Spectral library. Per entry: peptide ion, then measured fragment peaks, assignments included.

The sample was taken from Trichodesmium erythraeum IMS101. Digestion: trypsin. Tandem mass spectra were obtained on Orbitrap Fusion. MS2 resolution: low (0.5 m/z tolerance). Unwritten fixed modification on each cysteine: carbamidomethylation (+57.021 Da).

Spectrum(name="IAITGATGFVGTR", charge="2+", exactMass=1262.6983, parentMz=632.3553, ms2={126.51: 58, 129.14: 33, 136.07: 65, 147.12: 36, 153.99: 48, 157.13: (163, "a2 or y1-H2O"), 159.01: 32, 171.07: 61, 175.04: (59, "y1"), 185.10: (378, "b2"), 187.17: 69, 189.09: 181, 215.10: 84, 216.08: 42, 217.07: 140, 230.12: 34, 234.12: 77, 245.13: 53, 253.12: 40, 254.11: 38, 286.16: 77, 298.12: (65, "b3"), 301.10: 38, 305.17: 68, 316.06: (47, "y3-NH3"), 325.10: 42, 333.14: (53, "y3"), 343.15: 39, 399.20: (37, "b4"), 404.20: 49, 414.16: (40, "y4-H2O"), 416.11: 33, 417.18: 106, 418.17: 38, 432.21: (72, "y4"), 519.18: 51, 555.16: 32, 579.23: (67, "y5"), 614.28: 40, 636.30: (251, "y6"), 637.32: (56, "y6 iso1"), 648.29: 53, 737.32: (379, "y7"), 738.33: (130, "y7 iso1"), 808.37: (197, "y8"), 809.32: (68, "y8 iso1"), 811.24: 51, 847.34: (35, "y9-H2O"), 865.37: (807, "y9"), 866.38: (315, "y9 iso1"), 867.37: 34, 922.33: 56, 923.36: 33, 948.39: (60, "y10-H2O"), 949.41: 51, 958.35: 32, 966.43: (1000, "y10"), 967.40: (356, "y10 iso1"), 968.38: 32, 976.38: 33, 1079.46: (241, "y11"), 1080.48: (99, "y11 iso1"), 1150.53: (114, "y12"), 1151.47: (82, "y12 iso1")})
Chance of being right: 0.99

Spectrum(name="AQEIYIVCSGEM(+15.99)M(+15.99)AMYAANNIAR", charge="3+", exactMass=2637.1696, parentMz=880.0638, ms2={136.07: (199, "imm Y"), 175.04: (161, "y1"), 183.06: 172, 200.04: (580, "b2"), 201.01: 117, 215.12: 151, 246.10: (156, "y2"), 258.08: 120, 277.04: 137, 295.08: 146, 312.13: 121, 329.09: (515, "b3"), 330.08: 142, 334.03: 122, 341.17: (286, "y3-H2O"), 342.11: 146, 343.10: 119, 354.12: 114, 371.11: 141, 406.15: 320, 421.09: 141, 442.10: (266, "b4"), 473.23: (133, "y4"), 501.15: 130, 517.14: 174, 537.18: 127, 570.22: (139, "y5-NH3"), 577.17: (193, "a5"), 587.23: (366, "y5"), 588.21: 253, 589.13: 119, 605.24: (317, "b5"), 615.14: 121, 641.17: 130, 658.31: (620, "y6"), 659.22: (322, "y6 iso1"), 687.01: 123, 718.26: (140, "b6"), 719.26: 157, 729.32: (817, "y7"), 730.29: (503, "y7 iso1"), 731.31: 145, 745.17: 159, 761.48: 139, 773.43: 248, 788.42: 163, 832.34: 120, 866.19: 124, 875.30: 131, 875.75: 136, 892.34: (1000, "y8"), 893.34: (592, "y8 iso1"), 894.39: 156, 896.59: 165, 912.32: 118, 946.89: 123, 1023.36: (805, "y9"), 1024.36: (441, "y9 iso1"), 1025.42: 216, 1094.43: (527, "y10"), 1095.41: (316, "y10 iso1"), 1096.44: 217, 1177.48: 135, 1178.48: 199})
Chance of being right: 0.98

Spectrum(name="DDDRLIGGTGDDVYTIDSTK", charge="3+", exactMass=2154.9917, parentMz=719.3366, ms2={136.03: (317, "imm Y"), 186.99: 149, 231.09: (127, "y2-NH3 or b2"), 335.09: (345, "y3"), 428.07: 139, 446.09: 140, 450.11: (474, "y4"), 480.31: 128, 485.04: (158, "b4-NH3"), 502.03: (240, "b4"), 507.64: 176, 519.72: 160, 552.98: 180, 563.22: (363, "y5"), 564.19: (142, "y5 iso1"), 565.20: 139, 576.15: 219, 578.08: 130, 584.12: 144, 587.18: (191, "a5"), 598.34: 184, 606.59: 177, 612.25: 207, 612.75: 284, 613.21: 147, 615.21: (318, "b5"), 616.12: 214, 626.33: 148, 643.07: 436, 655.05: 312, 664.24: (657, "y6"), 665.24: 159, 668.52: 175, 687.16: 145, 700.19: 178, 701.04: 192, 701.35: 187, 712.22: 148, 717.21: 190, 728.28: (760, "b6"), 729.25: (220, "b6 iso1"), 730.18: 179, 776.93: 161, 785.09: 269, 785.42: (195, "b7"), 790.29: 138, 809.34: (234, "y7-H2O"), 810.42: (153, "y7-H2O iso1"), 827.34: (978, "y7"), 828.27: (443, "y7 iso1"), 830.27: 154, 842.33: (141, "b8"), 843.23: 177, 906.09: (182, "y17^2"), 915.27: 140, 944.44: 141, 1001.33: 152, 1042.45: 161, 1212.34: 131, 1213.39: (134, "y11"), 1230.43: (1000, "b12"), 1231.42: (707, "b12 iso1"), 1232.42: 280, 1329.48: (147, "b13")})
Chance of being right: 0.99

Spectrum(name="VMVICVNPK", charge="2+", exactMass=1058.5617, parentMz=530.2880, ms2={133.09: 35, 143.05: 40, 147.10: (38, "y1"), 155.10: 656, 156.13: 46, 158.07: 46, 171.05: 27, 183.11: 24, 185.15: 110, 186.13: 24, 199.19: 84, 203.11: (1000, "a2"), 204.14: 90, 213.16: 52, 214.13: 41, 226.15: (50, "y2-H2O"), 227.13: (56, "y2-NH3"), 231.04: (620, "b2"), 232.10: 98, 244.12: (243, "y2"), 245.16: 30, 260.08: 65, 274.09: 104, 282.10: 60, 284.19: 75, 285.09: 23, 313.13: 47, 330.12: (102, "b3"), 341.13: (161, "y3-NH3"), 342.17: 26, 346.14: 29, 358.14: (258, "y3"), 359.15: (44, "y3 iso1"), 365.57: 24, 369.22: 50, 373.13: 200, 374.08: 203, 381.17: 45, 440.21: (30, "y4-NH3"), 457.18: (172, "y4"), 458.20: (35, "y4 iso1"), 472.17: 40, 487.13: 74, 541.19: 23, 553.21: 30, 558.27: 27, 586.22: 59, 600.19: (47, "y5-NH3"), 606.24: 24, 617.23: (608, "y5"), 618.22: (161, "y5 iso1"), 619.15: 24, 700.23: 33, 701.29: 23, 730.33: (722, "y6"), 731.30: (231, "y6 iso1"), 732.28: 24, 787.29: 56, 788.32: 53, 829.39: (720, "y7"), 830.34: (248, "y7 iso1"), 831.36: 58, 960.37: (134, "y8"), 961.42: (67, "y8 iso1")})
Chance of being right: 0.99

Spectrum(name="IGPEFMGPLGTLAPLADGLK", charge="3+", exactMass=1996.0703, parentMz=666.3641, ms2={183.09: 143, 211.10: 59, 221.05: 81, 224.95: 93, 227.12: 96, 238.94: 84, 254.07: 86, 276.96: 60, 282.10: 57, 284.14: 77, 284.99: 101, 317.13: (121, "y3"), 340.94: 347, 351.15: 58, 354.98: 172, 357.09: (317, "y7^2"), 357.60: 111, 358.94: 414, 397.10: (138, "b4"), 398.10: 100, 408.17: 69, 426.15: 58, 429.02: 192, 432.22: (76, "y4"), 436.20: 68, 454.07: 84, 468.20: 89, 499.23: 137, 503.17: (165, "y5"), 521.14: 65, 528.01: 62, 539.28: 175, 540.26: 84, 562.09: 82, 563.27: 62, 567.21: 90, 581.17: 58, 585.14: 71, 616.27: (199, "y6"), 617.26: (80, "y6 iso1"), 619.17: 60, 624.30: (74, "y13-H2O^2"), 627.17: 81, 630.25: 60, 647.25: (77, "a6"), 657.20: (83, "b6-H2O"), 713.30: (1000, "y7"), 714.32: (330, "y7 iso1"), 715.23: 62, 732.25: (214, "b7"), 733.35: (104, "b7 iso1"), 784.36: (271, "y8"), 785.33: (142, "y8 iso1"), 797.37: 58, 800.29: 68, 829.32: (86, "b8"), 897.39: (79, "y9"), 942.39: 55, 998.57: (66, "y10"), 999.47: (68, "b10"), 1055.51: (86, "y11"), 1056.48: (62, "y11 iso1"), 1082.36: 125, 1083.41: 94})
Chance of being right: 0.99

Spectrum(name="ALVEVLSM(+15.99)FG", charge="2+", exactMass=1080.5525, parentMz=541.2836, ms2={135.87: 124, 137.32: 165, 137.77: 134, 153.03: 83, 157.04: (895, "a2"), 171.00: 102, 185.02: (1000, "b2"), 200.01: 110, 201.05: 275, 213.04: 125, 217.02: 167, 223.02: (510, "y2"), 224.03: 140, 229.05: 502, 235.00: 647, 239.09: 101, 264.06: 83, 282.01: 96, 284.10: (246, "b3"), 285.10: 107, 288.14: 111, 295.06: 107, 296.13: 103, 300.05: 155, 300.95: 95, 324.15: 83, 328.08: 225, 329.13: 127, 330.06: 160, 342.07: 138, 347.67: 259, 348.14: 133, 353.99: 102, 370.11: (246, "y3"), 375.06: 96, 393.09: 228, 399.00: 83, 401.07: 224, 411.12: 82, 413.17: (423, "b4"), 414.14: (129, "b4 iso1"), 416.99: 104, 419.14: 93, 425.43: 83, 429.15: 109, 433.12: 83, 441.16: 196, 445.19: 103, 457.11: (201, "y4"), 459.10: 81, 467.11: 103, 481.19: 85, 482.22: 149, 484.23: 95, 494.19: (88, "b5-H2O"), 510.16: 141, 512.21: (223, "b5"), 513.16: 115, 526.30: 95, 544.11: 88, 557.21: 91, 629.16: 96, 629.75: 80, 735.31: 77})
Chance of being right: 0.99